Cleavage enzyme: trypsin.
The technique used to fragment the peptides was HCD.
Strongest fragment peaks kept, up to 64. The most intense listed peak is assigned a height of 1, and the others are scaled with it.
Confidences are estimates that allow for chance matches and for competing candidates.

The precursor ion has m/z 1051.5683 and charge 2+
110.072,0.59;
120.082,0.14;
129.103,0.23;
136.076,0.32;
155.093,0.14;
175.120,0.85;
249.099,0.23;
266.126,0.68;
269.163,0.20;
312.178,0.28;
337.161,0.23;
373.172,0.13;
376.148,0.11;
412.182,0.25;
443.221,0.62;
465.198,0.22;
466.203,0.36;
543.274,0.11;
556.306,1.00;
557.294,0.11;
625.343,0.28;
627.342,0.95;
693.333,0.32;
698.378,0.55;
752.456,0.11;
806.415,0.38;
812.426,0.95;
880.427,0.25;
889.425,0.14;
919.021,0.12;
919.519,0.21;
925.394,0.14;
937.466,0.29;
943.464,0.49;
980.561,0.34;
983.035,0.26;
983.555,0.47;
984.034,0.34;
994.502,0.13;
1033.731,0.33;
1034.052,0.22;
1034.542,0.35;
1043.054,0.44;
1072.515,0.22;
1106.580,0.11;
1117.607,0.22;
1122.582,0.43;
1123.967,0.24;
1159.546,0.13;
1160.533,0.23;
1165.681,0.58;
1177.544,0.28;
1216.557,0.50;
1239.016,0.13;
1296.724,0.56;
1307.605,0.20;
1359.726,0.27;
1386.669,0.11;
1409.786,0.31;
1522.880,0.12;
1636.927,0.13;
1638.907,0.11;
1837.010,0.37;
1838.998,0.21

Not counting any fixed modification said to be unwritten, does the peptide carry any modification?
No, none to report.

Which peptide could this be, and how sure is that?
HQAENLLMGKEVGFFIIR
Certainty: very strong

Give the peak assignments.
110.072 [imm H]; 120.082 [imm F]; 175.120 [y1]; 249.099 [b2-NH3]; 266.126 [b2]; 337.161 [b3]; 466.203 [b4]; 693.333 [b6]; 752.456 [y6]; 806.415 [b7]; 919.021 [y16++]; 919.519 [y16++ M+1]; 937.466 [b8]; 980.561 [y8]; 983.035 [y17++]; 1043.054 [p-NH3++]; 1122.582 [b10]; 1165.681 [y10]; 1296.724 [y11]; 1409.786 [y12]; 1522.880 [y13]; 1636.927 [y14]; 1837.010 [y16]

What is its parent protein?
GRB2-related adapter protein 2 (GRAP2, O75791), residues 66 to 83.